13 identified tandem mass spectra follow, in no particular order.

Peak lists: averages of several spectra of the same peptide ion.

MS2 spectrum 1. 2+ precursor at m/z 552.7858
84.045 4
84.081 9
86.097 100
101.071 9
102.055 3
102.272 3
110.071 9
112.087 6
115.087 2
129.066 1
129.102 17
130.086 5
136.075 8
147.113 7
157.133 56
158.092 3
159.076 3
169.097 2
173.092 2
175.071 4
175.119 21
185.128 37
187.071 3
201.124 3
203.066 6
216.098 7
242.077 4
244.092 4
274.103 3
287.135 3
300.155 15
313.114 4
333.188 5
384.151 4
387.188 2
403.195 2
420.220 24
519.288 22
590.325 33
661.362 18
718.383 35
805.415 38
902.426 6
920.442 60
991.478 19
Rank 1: LADSGAAVSGTR - 99%
Matched peaks:
84.045 4 n/a
84.081 9 n/a
86.097 100 imm L/I
101.071 9 internal GA-28
102.055 3 n/a
102.272 3 n/a
110.071 9 n/a
112.087 6 imm R-17
115.087 2 n/a
129.066 1 internal GA
129.102 17 n/a
130.086 5 n/a
136.075 8 n/a
147.113 7 n/a
157.133 56 a2
158.092 3 y1-17
159.076 3 internal GT
169.097 2 n/a
173.092 2 n/a
175.071 4 internal DS-28
175.119 21 y1
185.128 37 b2
187.071 3 internal AD
201.124 3 n/a
203.066 6 internal DS
216.098 7 internal SGA
242.077 4 n/a
244.092 4 n/a
274.103 3 internal ADS
287.135 3 internal SGAA
300.155 15 b3
313.114 4 n/a
333.188 5 y3
384.151 4 n/a
387.188 2 b4
403.195 2 y4-17
420.220 24 y4
519.288 22 y5
590.325 33 y6
661.362 18 y7
718.383 35 y8
805.415 38 y9
902.426 6 y10-18
920.442 60 y10
991.478 19 y11

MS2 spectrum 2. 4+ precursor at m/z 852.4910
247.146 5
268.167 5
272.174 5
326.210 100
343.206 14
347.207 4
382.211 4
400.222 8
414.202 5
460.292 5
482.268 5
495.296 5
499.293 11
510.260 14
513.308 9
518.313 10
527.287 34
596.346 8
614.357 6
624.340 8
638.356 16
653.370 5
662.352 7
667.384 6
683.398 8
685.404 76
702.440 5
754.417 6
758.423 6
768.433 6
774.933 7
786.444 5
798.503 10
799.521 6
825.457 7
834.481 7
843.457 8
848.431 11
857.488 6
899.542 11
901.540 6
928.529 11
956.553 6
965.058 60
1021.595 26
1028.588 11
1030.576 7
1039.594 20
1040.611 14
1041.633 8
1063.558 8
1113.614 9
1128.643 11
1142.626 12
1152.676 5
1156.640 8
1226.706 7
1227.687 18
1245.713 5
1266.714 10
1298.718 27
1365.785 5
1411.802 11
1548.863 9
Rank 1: LGSAALTATGPVLNVLPLGIHIAAQETLPQLATR - 99%
Matched peaks:
247.146 5 n/a
268.167 5 internal PLG
272.174 5 n/a
326.210 100 n/a
343.206 14 y6^2
347.207 4 y3
382.211 4 b5-18
400.222 8 b5
414.202 5 n/a
460.292 5 y4
482.268 5 n/a
495.296 5 b6-18
499.293 11 n/a
510.260 14 n/a
513.308 9 b6
518.313 10 internal PLGIH
527.287 34 n/a
596.346 8 b7-18
614.357 6 b7
624.340 8 n/a
638.356 16 n/a
653.370 5 n/a
662.352 7 n/a
667.384 6 b8-18
683.398 8 n/a
685.404 76 n/a
702.440 5 n/a
754.417 6 n/a
758.423 6 n/a
768.433 6 b9-18
774.933 7 y14^2
786.444 5 b9
798.503 10 n/a
799.521 6 n/a
825.457 7 b10-18
834.481 7 n/a
843.457 8 b10
848.431 11 n/a
857.488 6 n/a
899.542 11 y8
901.540 6 n/a
928.529 11 n/a
956.553 6 y18-17^2
965.058 60 y18^2
1021.595 26 y19^2
1028.588 11 y9
1030.576 7 n/a
1039.594 20 b12
1040.611 14 b12 iso1
1041.633 8 n/a
1063.558 8 n/a
1113.614 9 n/a
1128.643 11 n/a
1142.626 12 n/a
1152.676 5 b13
1156.640 8 y10
1226.706 7 n/a
1227.687 18 y11
1245.713 5 b26-18^2
1266.714 10 b14
1298.718 27 y12
1365.785 5 b15
1411.802 11 y13
1548.863 9 y14

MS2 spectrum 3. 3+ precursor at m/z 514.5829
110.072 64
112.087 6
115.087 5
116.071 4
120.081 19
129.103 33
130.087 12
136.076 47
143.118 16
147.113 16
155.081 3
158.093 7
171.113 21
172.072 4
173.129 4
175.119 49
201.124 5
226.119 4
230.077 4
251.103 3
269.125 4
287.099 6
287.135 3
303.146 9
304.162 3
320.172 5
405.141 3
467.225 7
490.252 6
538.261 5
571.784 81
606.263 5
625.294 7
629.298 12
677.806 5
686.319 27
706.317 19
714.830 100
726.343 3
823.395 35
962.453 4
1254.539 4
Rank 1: LGNDYRPTSAYER - 99%
Matched peaks:
110.072 64 n/a
112.087 6 imm R-17
115.087 5 n/a
116.071 4 n/a
120.081 19 n/a
129.103 33 n/a
130.087 12 n/a
136.076 47 imm Y
143.118 16 a2
147.113 16 n/a
155.081 3 n/a
158.093 7 y1-17
171.113 21 b2
172.072 4 internal GN
173.129 4 n/a
175.119 49 y1
201.124 5 n/a
226.119 4 n/a
230.077 4 internal ND
251.103 3 n/a
269.125 4 n/a
287.099 6 internal GND
287.135 3 y2-17
303.146 9 n/a
304.162 3 y2
320.172 5 internal YR
405.141 3 n/a
467.225 7 y3
490.252 6 y8^2
538.261 5 y4
571.784 81 y9^2
606.263 5 n/a
625.294 7 y5
629.298 12 y10^2
677.806 5 y11-17^2
686.319 27 y11^2
706.317 19 y12-17^2
714.830 100 y12^2
726.343 3 y6
823.395 35 y7
962.453 4 n/a
1254.539 4 n/a

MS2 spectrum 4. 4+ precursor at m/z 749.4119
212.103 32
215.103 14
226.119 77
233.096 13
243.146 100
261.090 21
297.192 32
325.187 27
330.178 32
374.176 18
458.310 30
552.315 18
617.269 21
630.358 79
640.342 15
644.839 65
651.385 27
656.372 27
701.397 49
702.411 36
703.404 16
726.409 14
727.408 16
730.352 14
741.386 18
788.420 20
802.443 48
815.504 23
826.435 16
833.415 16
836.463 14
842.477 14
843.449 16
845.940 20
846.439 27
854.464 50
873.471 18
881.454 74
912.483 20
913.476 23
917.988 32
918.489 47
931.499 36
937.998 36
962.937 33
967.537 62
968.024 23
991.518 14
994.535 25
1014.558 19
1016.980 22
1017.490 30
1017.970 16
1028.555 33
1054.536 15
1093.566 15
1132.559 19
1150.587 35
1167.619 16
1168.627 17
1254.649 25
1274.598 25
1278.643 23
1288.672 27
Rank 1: LGELALEAGIPAGVLNVVQGYGATAGDALVR - 90%
Matched peaks:
212.103 32 n/a
215.103 14 n/a
226.119 77 internal PAG
233.096 13 n/a
243.146 100 n/a
261.090 21 n/a
297.192 32 n/a
325.187 27 internal PAGV
330.178 32 n/a
374.176 18 n/a
458.310 30 y4
552.315 18 internal PAGVLN
617.269 21 n/a
630.358 79 y6
640.342 15 n/a
644.839 65 n/a
651.385 27 n/a
656.372 27 n/a
701.397 49 y7
702.411 36 y7 iso1
703.404 16 y7 iso2
726.409 14 b7
727.408 16 n/a
730.352 14 n/a
741.386 18 n/a
788.420 20 n/a
802.443 48 y8
815.504 23 n/a
826.435 16 n/a
833.415 16 n/a
836.463 14 n/a
842.477 14 n/a
843.449 16 y17-18^2
845.940 20 n/a
846.439 27 n/a
854.464 50 b9
873.471 18 n/a
881.454 74 n/a
912.483 20 n/a
913.476 23 y10-17
917.988 32 n/a
918.489 47 n/a
931.499 36 n/a
937.998 36 n/a
962.937 33 n/a
967.537 62 n/a
968.024 23 n/a
991.518 14 n/a
994.535 25 n/a
1014.558 19 y21^2
1016.980 22 n/a
1017.490 30 n/a
1017.970 16 n/a
1028.555 33 n/a
1054.536 15 n/a
1093.566 15 y11
1132.559 19 n/a
1150.587 35 y12
1167.619 16 n/a
1168.627 17 n/a
1254.649 25 n/a
1274.598 25 n/a
1278.643 23 y13
1288.672 27 n/a

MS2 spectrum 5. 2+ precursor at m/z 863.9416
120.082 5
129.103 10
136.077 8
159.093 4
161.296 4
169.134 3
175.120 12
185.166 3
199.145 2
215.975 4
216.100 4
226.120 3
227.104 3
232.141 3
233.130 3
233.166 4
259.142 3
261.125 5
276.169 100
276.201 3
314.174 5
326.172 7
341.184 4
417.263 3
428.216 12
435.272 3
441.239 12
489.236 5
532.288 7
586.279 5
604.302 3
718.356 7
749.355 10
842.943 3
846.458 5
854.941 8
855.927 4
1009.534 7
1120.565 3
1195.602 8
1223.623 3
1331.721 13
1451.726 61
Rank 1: LFRDGEYTLQIDTR - 99%
Matched peaks:
120.082 5 imm F
129.103 10 n/a
136.077 8 imm Y
159.093 4 n/a
161.296 4 n/a
169.134 3 n/a
175.120 12 y1
185.166 3 n/a
199.145 2 n/a
215.975 4 n/a
216.100 4 n/a
226.120 3 n/a
227.104 3 n/a
232.141 3 n/a
233.130 3 n/a
233.166 4 a2
259.142 3 y2-17
261.125 5 n/a
276.169 100 y2
276.201 3 n/a
314.174 5 n/a
326.172 7 n/a
341.184 4 n/a
417.263 3 b3
428.216 12 n/a
435.272 3 n/a
441.239 12 n/a
489.236 5 n/a
532.288 7 b4
586.279 5 n/a
604.302 3 n/a
718.356 7 b6
749.355 10 n/a
842.943 3 n/a
846.458 5 n/a
854.941 8 prec-18^2
855.927 4 n/a
1009.534 7 y8
1120.565 3 y9-18
1195.602 8 y10
1223.623 3 b10
1331.721 13 n/a
1451.726 61 b12

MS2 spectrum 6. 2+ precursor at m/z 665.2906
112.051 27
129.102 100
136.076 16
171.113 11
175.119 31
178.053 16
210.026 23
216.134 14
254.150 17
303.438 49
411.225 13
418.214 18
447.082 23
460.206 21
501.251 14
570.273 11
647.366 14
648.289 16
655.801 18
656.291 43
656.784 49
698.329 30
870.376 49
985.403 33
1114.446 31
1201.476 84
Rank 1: KSEDGDQTYMR - 99%
Matched peaks:
112.051 27 n/a
129.102 100 n/a
136.076 16 imm Y
171.113 11 n/a
175.119 31 y1
178.053 16 n/a
210.026 23 n/a
216.134 14 b2
254.150 17 n/a
303.438 49 n/a
411.225 13 n/a
418.214 18 n/a
447.082 23 n/a
460.206 21 b4
501.251 14 n/a
570.273 11 y4
647.366 14 n/a
648.289 16 n/a
655.801 18 n/a
656.291 43 prec-18^2
656.784 49 prec-18^2 iso1
698.329 30 y5
870.376 49 y7
985.403 33 y8
1114.446 31 y9
1201.476 84 y10

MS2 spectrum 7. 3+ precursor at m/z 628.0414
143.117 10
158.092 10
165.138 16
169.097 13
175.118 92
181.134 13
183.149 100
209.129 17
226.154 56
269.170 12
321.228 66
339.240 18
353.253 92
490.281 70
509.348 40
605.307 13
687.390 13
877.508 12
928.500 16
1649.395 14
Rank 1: KPLGIPAFLAIRDALMR - 90%
Matched peaks:
143.117 10 n/a
158.092 10 y1-17
165.138 16 n/a
169.097 13 internal PA
175.118 92 y1
181.134 13 n/a
183.149 100 n/a
209.129 17 b2-17
226.154 56 b2
269.170 12 n/a
321.228 66 b3-18
339.240 18 b3
353.253 92 n/a
490.281 70 y4
509.348 40 b5
605.307 13 y5
687.390 13 y12^2
877.508 12 y16^2
928.500 16 y8-17
1649.395 14 n/a

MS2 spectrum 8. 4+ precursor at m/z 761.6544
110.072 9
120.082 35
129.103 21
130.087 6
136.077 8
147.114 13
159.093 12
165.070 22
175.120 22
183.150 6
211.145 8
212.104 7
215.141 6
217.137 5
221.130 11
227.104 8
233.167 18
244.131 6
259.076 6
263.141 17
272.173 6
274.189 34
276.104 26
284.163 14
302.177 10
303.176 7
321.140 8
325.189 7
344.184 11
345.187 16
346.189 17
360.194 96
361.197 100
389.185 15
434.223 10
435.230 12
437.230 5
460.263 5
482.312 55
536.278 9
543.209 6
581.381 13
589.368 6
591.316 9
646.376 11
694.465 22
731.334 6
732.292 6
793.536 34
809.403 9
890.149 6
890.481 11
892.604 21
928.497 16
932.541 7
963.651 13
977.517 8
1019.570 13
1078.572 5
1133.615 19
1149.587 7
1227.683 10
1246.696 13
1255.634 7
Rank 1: LFDSIDAWRKPQRVEQLALTSEADVR - 90%
Matched peaks:
110.072 9 n/a
120.082 35 imm F
129.103 21 n/a
130.087 6 n/a
136.077 8 n/a
147.114 13 n/a
159.093 12 imm W
165.070 22 n/a
175.120 22 y1
183.150 6 n/a
211.145 8 n/a
212.104 7 n/a
215.141 6 n/a
217.137 5 n/a
221.130 11 n/a
227.104 8 n/a
233.167 18 a2
244.131 6 n/a
259.076 6 n/a
263.141 17 n/a
272.173 6 n/a
274.189 34 y2
276.104 26 n/a
284.163 14 n/a
302.177 10 n/a
303.176 7 n/a
321.140 8 n/a
325.189 7 n/a
344.184 11 n/a
345.187 16 n/a
346.189 17 n/a
360.194 96 n/a
361.197 100 n/a
389.185 15 n/a
434.223 10 n/a
435.230 12 n/a
437.230 5 y8-17^2
460.263 5 y4
482.312 55 n/a
536.278 9 n/a
543.209 6 n/a
581.381 13 n/a
589.368 6 n/a
591.316 9 n/a
646.376 11 n/a
694.465 22 n/a
731.334 6 n/a
732.292 6 n/a
793.536 34 n/a
809.403 9 n/a
890.149 6 y23^3
890.481 11 y8
892.604 21 n/a
928.497 16 y24^3
932.541 7 n/a
963.651 13 n/a
977.517 8 y25^3
1019.570 13 n/a
1078.572 5 n/a
1133.615 19 n/a
1149.587 7 n/a
1227.683 10 n/a
1246.696 13 n/a
1255.634 7 n/a

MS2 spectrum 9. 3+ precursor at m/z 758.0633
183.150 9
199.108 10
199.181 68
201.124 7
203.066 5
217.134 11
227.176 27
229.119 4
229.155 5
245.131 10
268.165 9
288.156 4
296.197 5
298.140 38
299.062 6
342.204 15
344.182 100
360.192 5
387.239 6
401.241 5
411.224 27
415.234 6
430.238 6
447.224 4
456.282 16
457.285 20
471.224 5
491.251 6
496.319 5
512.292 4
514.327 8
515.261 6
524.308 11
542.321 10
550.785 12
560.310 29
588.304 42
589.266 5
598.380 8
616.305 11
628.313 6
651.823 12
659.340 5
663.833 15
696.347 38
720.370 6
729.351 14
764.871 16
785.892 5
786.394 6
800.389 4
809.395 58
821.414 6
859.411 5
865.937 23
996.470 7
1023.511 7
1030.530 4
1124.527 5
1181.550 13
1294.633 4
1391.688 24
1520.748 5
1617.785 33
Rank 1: LIDSIIPEPLGGAHRNPEAMAA - 99%
Matched peaks:
183.150 9 n/a
199.108 10 n/a
199.181 68 a2
201.124 7 internal SI
203.066 5 internal DS
217.134 11 n/a
227.176 27 b2
229.119 4 internal ID
229.155 5 n/a
245.131 10 n/a
268.165 9 internal PLG
288.156 4 n/a
296.197 5 n/a
298.140 38 internal PEA
299.062 6 n/a
342.204 15 b3
344.182 100 n/a
360.192 5 n/a
387.239 6 n/a
401.241 5 n/a
411.224 27 b4-18
415.234 6 n/a
430.238 6 n/a
447.224 4 n/a
456.282 16 n/a
457.285 20 n/a
471.224 5 n/a
491.251 6 n/a
496.319 5 n/a
512.292 4 n/a
514.327 8 a5
515.261 6 n/a
524.308 11 b5-18
542.321 10 b5
550.785 12 n/a
560.310 29 n/a
588.304 42 n/a
589.266 5 y6
598.380 8 n/a
616.305 11 n/a
628.313 6 n/a
651.823 12 n/a
659.340 5 n/a
663.833 15 n/a
696.347 38 y14^2
720.370 6 y21^3
729.351 14 n/a
764.871 16 n/a
785.892 5 n/a
786.394 6 n/a
800.389 4 y16-18^2
809.395 58 y16^2
821.414 6 n/a
859.411 5 y8
865.937 23 y17^2
996.470 7 y9
1023.511 7 y20^2
1030.530 4 n/a
1124.527 5 y11
1181.550 13 y12
1294.633 4 y13
1391.688 24 y14
1520.748 5 n/a
1617.785 33 y16

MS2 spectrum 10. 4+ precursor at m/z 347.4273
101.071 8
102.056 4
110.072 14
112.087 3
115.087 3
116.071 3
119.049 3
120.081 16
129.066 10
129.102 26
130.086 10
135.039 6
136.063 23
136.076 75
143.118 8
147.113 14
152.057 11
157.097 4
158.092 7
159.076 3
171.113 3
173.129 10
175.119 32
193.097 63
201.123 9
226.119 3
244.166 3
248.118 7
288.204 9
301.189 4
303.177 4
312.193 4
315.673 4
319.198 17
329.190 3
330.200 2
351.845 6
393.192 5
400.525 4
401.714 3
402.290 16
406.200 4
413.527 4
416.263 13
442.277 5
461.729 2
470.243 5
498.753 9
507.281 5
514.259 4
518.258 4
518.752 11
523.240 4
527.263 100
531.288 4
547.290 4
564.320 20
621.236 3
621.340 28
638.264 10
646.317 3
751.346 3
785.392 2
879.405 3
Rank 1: LGYGGHRDDLQR - 99%
Matched peaks:
101.071 8 imm Q
102.056 4 n/a
110.072 14 imm H
112.087 3 imm R-17
115.087 3 n/a
116.071 3 n/a
119.049 3 n/a
120.081 16 n/a
129.066 10 n/a
129.102 26 n/a
130.086 10 n/a
135.039 6 n/a
136.063 23 n/a
136.076 75 imm Y
143.118 8 a2
147.113 14 n/a
152.057 11 n/a
157.097 4 n/a
158.092 7 y1-17
159.076 3 n/a
171.113 3 b2
173.129 10 n/a
175.119 32 y1
193.097 63 n/a
201.123 9 n/a
226.119 3 n/a
244.166 3 n/a
248.118 7 n/a
288.204 9 n/a
301.189 4 n/a
303.177 4 y2
312.193 4 n/a
315.673 4 n/a
319.198 17 n/a
329.190 3 n/a
330.200 2 n/a
351.845 6 y9^3
393.192 5 n/a
400.525 4 n/a
401.714 3 y6^2
402.290 16 n/a
406.200 4 y10^3
413.527 4 n/a
416.263 13 y3
442.277 5 n/a
461.729 2 y7-17^2
470.243 5 y7^2
498.753 9 y8^2
507.281 5 n/a
514.259 4 y4-17
518.258 4 y9-18^2
518.752 11 y9-17^2
523.240 4 n/a
527.263 100 y9^2
531.288 4 y4
547.290 4 n/a
564.320 20 n/a
621.236 3 n/a
621.340 28 n/a
638.264 10 n/a
646.317 3 y5
751.346 3 n/a
785.392 2 y6-17
879.405 3 n/a

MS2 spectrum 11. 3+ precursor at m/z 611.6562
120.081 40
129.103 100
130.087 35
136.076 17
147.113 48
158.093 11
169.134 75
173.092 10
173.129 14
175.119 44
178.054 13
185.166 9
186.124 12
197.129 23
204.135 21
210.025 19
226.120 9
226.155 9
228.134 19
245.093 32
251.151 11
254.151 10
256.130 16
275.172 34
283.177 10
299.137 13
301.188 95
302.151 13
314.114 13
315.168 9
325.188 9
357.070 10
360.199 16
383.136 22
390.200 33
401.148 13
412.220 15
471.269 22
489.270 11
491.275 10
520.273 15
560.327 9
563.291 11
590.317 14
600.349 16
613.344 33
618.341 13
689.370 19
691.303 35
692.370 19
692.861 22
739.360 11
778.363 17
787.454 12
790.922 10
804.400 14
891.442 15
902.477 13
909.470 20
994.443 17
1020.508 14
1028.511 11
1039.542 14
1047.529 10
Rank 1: KPSN(+0.98)LFVHGYVTVN(+0.98)GAK - 99%
Matched peaks:
120.081 40 imm F
129.103 100 y1-18
130.087 35 y1-17
136.076 17 imm Y
147.113 48 y1
158.093 11 n/a
169.134 75 n/a
173.092 10 n/a
173.129 14 n/a
175.119 44 n/a
178.054 13 n/a
185.166 9 n/a
186.124 12 n/a
197.129 23 n/a
204.135 21 n/a
210.025 19 n/a
226.120 9 n/a
226.155 9 b2
228.134 19 n/a
245.093 32 n/a
251.151 11 n/a
254.151 10 n/a
256.130 16 n/a
275.172 34 y3
283.177 10 n/a
299.137 13 n/a
301.188 95 n/a
302.151 13 n/a
314.114 13 n/a
315.168 9 n/a
325.188 9 n/a
357.070 10 n/a
360.199 16 n/a
383.136 22 n/a
390.200 33 y4
401.148 13 n/a
412.220 15 n/a
471.269 22 n/a
489.270 11 y5
491.275 10 n/a
520.273 15 n/a
560.327 9 n/a
563.291 11 n/a
590.317 14 y6
600.349 16 n/a
613.344 33 n/a
618.341 13 n/a
689.370 19 n/a
691.303 35 n/a
692.370 19 n/a
692.861 22 n/a
739.360 11 n/a
778.363 17 n/a
787.454 12 n/a
790.922 10 n/a
804.400 14 y15^2
891.442 15 y9-18
902.477 13 n/a
909.470 20 y9
994.443 17 n/a
1020.508 14 n/a
1028.511 11 y10-18
1039.542 14 n/a
1047.529 10 n/a

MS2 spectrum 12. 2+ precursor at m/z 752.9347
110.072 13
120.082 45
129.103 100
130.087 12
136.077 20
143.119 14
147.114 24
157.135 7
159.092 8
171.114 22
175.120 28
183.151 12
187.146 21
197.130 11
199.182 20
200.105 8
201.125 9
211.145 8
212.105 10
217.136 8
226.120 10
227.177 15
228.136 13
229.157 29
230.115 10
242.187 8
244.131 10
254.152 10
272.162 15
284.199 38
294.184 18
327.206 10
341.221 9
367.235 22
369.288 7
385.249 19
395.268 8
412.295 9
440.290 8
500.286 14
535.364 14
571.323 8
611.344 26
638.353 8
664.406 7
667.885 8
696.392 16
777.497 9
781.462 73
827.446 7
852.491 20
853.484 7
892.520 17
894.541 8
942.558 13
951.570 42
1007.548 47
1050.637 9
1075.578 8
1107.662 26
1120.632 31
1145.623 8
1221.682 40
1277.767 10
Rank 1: LGITLDDLEKLFK - 99%
Matched peaks:
110.072 13 n/a
120.082 45 imm F
129.103 100 y1-18
130.087 12 y1-17
136.077 20 n/a
143.119 14 a2
147.114 24 y1
157.135 7 n/a
159.092 8 n/a
171.114 22 b2
175.120 28 n/a
183.151 12 n/a
187.146 21 n/a
197.130 11 n/a
199.182 20 n/a
200.105 8 n/a
201.125 9 n/a
211.145 8 n/a
212.105 10 n/a
217.136 8 n/a
226.120 10 n/a
227.177 15 n/a
228.136 13 n/a
229.157 29 n/a
230.115 10 n/a
242.187 8 n/a
244.131 10 n/a
254.152 10 internal GIT-18
272.162 15 internal GIT
284.199 38 b3
294.184 18 y2
327.206 10 n/a
341.221 9 n/a
367.235 22 b4-18
369.288 7 n/a
385.249 19 b4
395.268 8 n/a
412.295 9 n/a
440.290 8 n/a
500.286 14 n/a
535.364 14 y4
571.323 8 n/a
611.344 26 y10^2
638.353 8 n/a
664.406 7 y5
667.885 8 y11^2
696.392 16 y12^2
777.497 9 y6
781.462 73 n/a
827.446 7 n/a
852.491 20 n/a
853.484 7 n/a
892.520 17 y7
894.541 8 n/a
942.558 13 n/a
951.570 42 n/a
1007.548 47 y8
1050.637 9 n/a
1075.578 8 n/a
1107.662 26 n/a
1120.632 31 y9
1145.623 8 n/a
1221.682 40 y10
1277.767 10 n/a

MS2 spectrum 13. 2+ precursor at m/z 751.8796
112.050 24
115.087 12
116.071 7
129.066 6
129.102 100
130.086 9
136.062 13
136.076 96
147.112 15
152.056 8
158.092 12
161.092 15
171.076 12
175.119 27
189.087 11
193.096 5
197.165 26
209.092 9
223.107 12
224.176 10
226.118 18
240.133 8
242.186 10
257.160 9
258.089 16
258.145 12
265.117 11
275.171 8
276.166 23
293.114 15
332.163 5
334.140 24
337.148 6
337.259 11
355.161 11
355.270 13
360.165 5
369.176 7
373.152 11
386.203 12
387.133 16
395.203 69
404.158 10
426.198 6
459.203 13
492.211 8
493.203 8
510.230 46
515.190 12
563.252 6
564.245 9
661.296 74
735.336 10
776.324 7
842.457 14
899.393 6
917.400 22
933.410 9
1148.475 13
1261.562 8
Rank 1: KLISEGVDPC(+57.02)EQK - 99%
Matched peaks:
112.050 24 n/a
115.087 12 n/a
116.071 7 n/a
129.066 6 n/a
129.102 100 y1-18
130.086 9 y1-17
136.062 13 n/a
136.076 96 n/a
147.112 15 y1
152.056 8 n/a
158.092 12 n/a
161.092 15 n/a
171.076 12 n/a
175.119 27 n/a
189.087 11 n/a
193.096 5 n/a
197.165 26 n/a
209.092 9 n/a
223.107 12 n/a
224.176 10 b2-18
226.118 18 n/a
240.133 8 n/a
242.186 10 b2
257.160 9 y2-18
258.089 16 n/a
258.145 12 y2-17
265.117 11 n/a
275.171 8 y2
276.166 23 n/a
293.114 15 n/a
332.163 5 n/a
334.140 24 n/a
337.148 6 n/a
337.259 11 b3-18
355.161 11 n/a
355.270 13 b3
360.165 5 n/a
369.176 7 internal GVDP
373.152 11 n/a
386.203 12 y3-18
387.133 16 internal PC(+57.02)E
395.203 69 n/a
404.158 10 n/a
426.198 6 n/a
459.203 13 n/a
492.211 8 n/a
493.203 8 n/a
510.230 46 n/a
515.190 12 internal PC(+57.02)EQ
563.252 6 n/a
564.245 9 y4
661.296 74 y5
735.336 10 n/a
776.324 7 y6
842.457 14 b8
899.393 6 n/a
917.400 22 n/a
933.410 9 n/a
1148.475 13 y10
1261.562 8 y11

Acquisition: Taxonomy: Escherichia coli. Fragmented using HCD.